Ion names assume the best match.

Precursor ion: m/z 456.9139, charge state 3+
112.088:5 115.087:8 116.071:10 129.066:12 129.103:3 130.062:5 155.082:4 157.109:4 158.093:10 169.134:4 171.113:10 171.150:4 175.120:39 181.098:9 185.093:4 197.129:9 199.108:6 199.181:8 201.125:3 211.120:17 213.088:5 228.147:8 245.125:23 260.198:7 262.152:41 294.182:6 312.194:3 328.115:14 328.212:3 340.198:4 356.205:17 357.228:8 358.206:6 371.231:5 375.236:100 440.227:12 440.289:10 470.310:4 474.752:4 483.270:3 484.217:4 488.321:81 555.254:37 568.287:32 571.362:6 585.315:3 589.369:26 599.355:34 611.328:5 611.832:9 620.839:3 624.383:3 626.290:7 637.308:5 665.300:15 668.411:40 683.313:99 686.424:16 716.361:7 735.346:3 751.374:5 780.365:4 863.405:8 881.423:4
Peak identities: y1 +R = 175.120, y2 +S = 262.152, y3 +I = 375.236, y4 +L = 488.321, y5 +T = 589.369, y6 +P = 686.424, y10^2 = 585.315, y11^2 +A = 620.839, b2 +GA = 129.066, b4 +AR = 356.205, b6 +PD = 568.287, b7 +D = 683.313, b8 +P = 780.365, b9 +T = 881.423, y1-18 = 157.109, y1-17 = 158.093, y2-17 = 245.125, y3-18 = 357.228, y4-18 = 470.310, y5-18 = 571.362, y6-18 = 668.411, y11-18^2 = 611.832, b7-18 = 665.300, b9-18 = 863.405, a4 = 328.212, internal PT-28 = 171.113, internal PT-18 = 181.098, internal PD-28 = 185.093, internal PT = 199.108, internal IS = 201.125, internal PD = 213.088, internal AR = 228.147, internal PTL-18 = 294.182, internal PTL = 312.194, internal PDD = 328.115, internal ARPD = 440.227, internal RPDD = 484.217, immonium R-17 = 112.088
First choice: GAARPDDPTLISR
Reliability: high, 99%
Modifications: none | Chemical formula: C57H97N19O20 | Theoretical neutral mass: 1367.7157 Da | Precursor mass error: +3.0 ppm | Matched intensity: 76% | Bond coverage: 10 of 12 | Stretches of unproven order: G1-A2, P5-D6

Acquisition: The sample is from Homo sapiens. Fragmentation by HCD.